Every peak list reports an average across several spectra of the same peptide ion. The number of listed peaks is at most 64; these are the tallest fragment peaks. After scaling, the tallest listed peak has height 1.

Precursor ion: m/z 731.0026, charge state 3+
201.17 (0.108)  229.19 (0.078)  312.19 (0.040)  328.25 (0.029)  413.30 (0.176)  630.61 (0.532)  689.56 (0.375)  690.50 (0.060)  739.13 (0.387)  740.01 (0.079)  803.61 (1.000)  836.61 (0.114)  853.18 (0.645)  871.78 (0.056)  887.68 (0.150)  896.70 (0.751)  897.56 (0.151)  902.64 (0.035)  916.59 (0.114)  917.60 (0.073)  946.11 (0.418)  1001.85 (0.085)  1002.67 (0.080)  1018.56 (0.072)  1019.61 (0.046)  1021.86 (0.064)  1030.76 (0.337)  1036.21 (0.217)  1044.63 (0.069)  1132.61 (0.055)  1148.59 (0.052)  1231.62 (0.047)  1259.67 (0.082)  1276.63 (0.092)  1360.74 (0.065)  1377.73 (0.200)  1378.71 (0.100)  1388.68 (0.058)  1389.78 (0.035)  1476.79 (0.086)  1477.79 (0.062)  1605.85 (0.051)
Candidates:
#1 MGNPSVEVTEENRDASQEAK: almost certain, 99%
Calculated monoisotopic mass: 2189.9859 Da
Bond coverage: 11 of 19
Peaks accounted for:
201.17 (0.108) [y2-17]  229.19 (0.078) [unassigned]  312.19 (0.040) [unassigned]  328.25 (0.029) [unassigned]  413.30 (0.176) [unassigned]  630.61 (0.532) [y17^3]  689.56 (0.375) [y12^2]  690.50 (0.060) [unassigned]  739.13 (0.387) [y13^2]  740.01 (0.079) [unassigned]  803.61 (1.000) [y14^2]  836.61 (0.114) [unassigned]  853.18 (0.645) [y15^2]  871.78 (0.056) [unassigned]  887.68 (0.150) [unassigned]  896.70 (0.751) [y16^2]  897.56 (0.151) [unassigned]  902.64 (0.035) [unassigned]  916.59 (0.114) [unassigned]  917.60 (0.073) [unassigned]  946.11 (0.418) [unassigned]  1001.85 (0.085) [y18^2]  1002.67 (0.080) [unassigned]  1018.56 (0.072) [y9]  1019.61 (0.046) [y9 isotope]  1021.86 (0.064) [unassigned]  1030.76 (0.337) [y19^2]  1036.21 (0.217) [unassigned]  1044.63 (0.069) [b10]  1132.61 (0.055) [unassigned]  1148.59 (0.052) [unassigned]  1231.62 (0.047) [unassigned]  1259.67 (0.082) [y11-17 or a12]  1276.63 (0.092) [y11]  1360.74 (0.065) [y12-17]  1377.73 (0.200) [y12]  1378.71 (0.100) [y12 isotope]  1388.68 (0.058) [unassigned]  1389.78 (0.035) [unassigned]  1476.79 (0.086) [y13]  1477.79 (0.062) [y13 isotope]  1605.85 (0.051) [y14]

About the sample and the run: The sample analysed here came from Zea mays. Fragmented by HCD. Low-resolution MS/MS; allow 0.5 m/z on fragment masses.